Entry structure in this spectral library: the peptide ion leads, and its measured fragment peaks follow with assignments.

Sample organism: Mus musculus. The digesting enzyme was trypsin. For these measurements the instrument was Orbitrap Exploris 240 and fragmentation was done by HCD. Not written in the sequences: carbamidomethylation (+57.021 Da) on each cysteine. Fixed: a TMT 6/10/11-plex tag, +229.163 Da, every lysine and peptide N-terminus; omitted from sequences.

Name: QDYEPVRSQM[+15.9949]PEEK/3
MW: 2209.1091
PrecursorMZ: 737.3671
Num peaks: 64
110.070 11
173.912 6
226.079 6
228.102 10
230.167 69 cleaved tag
230.175 6
248.176 30
276.944 6
319.410 6
330.229 7 a1
330.265 6
336.197 6
358.225 6 b1
376.270 24 y1
463.301 40
473.250 30 b2
485.275 7
505.310 12 y2
559.789 8
565.310 7
574.975 14
576.384 28
589.307 11
603.325 6
624.323 8
624.825 14
636.313 9 b3
648.845 6
653.335 27
655.400 7
667.332 7
671.342 6
673.318 6
678.991 9
687.684 10
691.373 10
691.875 23
710.361 9
710.695 15
716.366 100
726.910 20
729.386 11
731.400 32 y4
765.348 36 b4
781.763 6
831.393 6
837.425 11
837.926 26
886.417 6
925.973 8
959.468 8
961.464 9 b6
962.473 11
986.971 8
991.818 6
994.984 31
1029.527 7 y7-CH4SO
1030.528 9
1180.546 6
1226.629 9
1262.832 6
1832.845 7
1838.865 6
2236.874 6
Est. probability: 99%

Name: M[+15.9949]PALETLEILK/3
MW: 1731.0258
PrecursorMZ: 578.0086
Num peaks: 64
136.074 3
169.131 7
185.089 3
187.141 14 int TL-CO
195.073 5
197.125 3 int TL-H2O
199.177 4
213.084 12
215.136 15 int TL
228.100 7
230.166 28 cleaved tag
243.130 11 int LE
259.150 9
273.148 16
280.161 3
313.203 5
326.166 7 int LET-H2O
329.688 5
344.176 4 int LET
376.270 86 y1
377.200 29 b1
394.208 6
415.245 3
435.726 9
444.732 4
446.272 6
453.295 3
473.319 6
481.291 14 b3-CH4SO
489.306 3
489.352 100 y2
494.253 3
528.325 5
545.287 40 b3
566.378 5
576.383 8
594.372 16 y8^2
602.435 48 y3
630.375 5 a4
641.408 7
658.369 43 b4
695.419 5
713.463 7 y4-H2O
723.412 25 b5-CH4SO
731.474 30 y4
759.413 4 a5
772.498 7
780.427 3
787.408 47 b5
796.463 4
804.467 4
806.447 20
824.457 20 b6-CH4SO
844.428 3
844.555 5 y5
861.487 9
870.444 31 b6-H2O
888.454 32 b6
937.541 6 b7-CH4SO
1001.535 5 b7
1038.586 4
1066.580 7 b8-CH4SO
1130.578 8 b8
1139.888 3
Est. probability: 99%

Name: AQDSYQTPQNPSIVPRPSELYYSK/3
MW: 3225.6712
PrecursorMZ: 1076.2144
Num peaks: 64
136.073 10 imm(Y)
138.053 17
186.073 9
204.083 15
226.115 10 int PQ
228.104 30
230.166 100 cleaved tag
248.176 9
273.208 15 a1
301.202 27 b1
340.157 16 int PQN
376.269 30 y1
429.259 27 b2
463.300 28 y2
544.283 95 b3
603.320 8 a4
626.362 9 y3
631.314 26 b4
682.317 9
704.861 8
716.357 11
719.359 8
734.892 17 y10^2
766.381 19 a5
784.423 9 y11^2
789.419 16 y4
794.373 27 b5
811.401 10
894.439 19 a6
902.502 11 y5
922.430 64 b6
933.004 28 y14^2
981.519 8 y15-NH3^2
995.485 10 a7
1005.470 10 b7-H2O
1023.474 86 b7
1055.173 14
1070.543 19 prec-NH3^3
1088.513 10
1102.584 43 y17^2
1153.603 18
1163.568 8
1197.624 10 y8-H2O
1215.628 27 y8
1217.634 17
1248.583 13 b9
1342.176 20 y21^2
1362.630 25 b10
1391.185 8 y22-NH3^2
1435.690 11
1451.752 25 y10-NH3
1461.740 8
1468.772 19 y10
1500.247 9
1515.256 9
1526.240 10
1535.260 22
1567.838 10 y11
1710.900 10
1865.010 13 y14
2047.025 10
2204.163 17 y17
2839.748 9
3139.207 8
Est. probability: 99%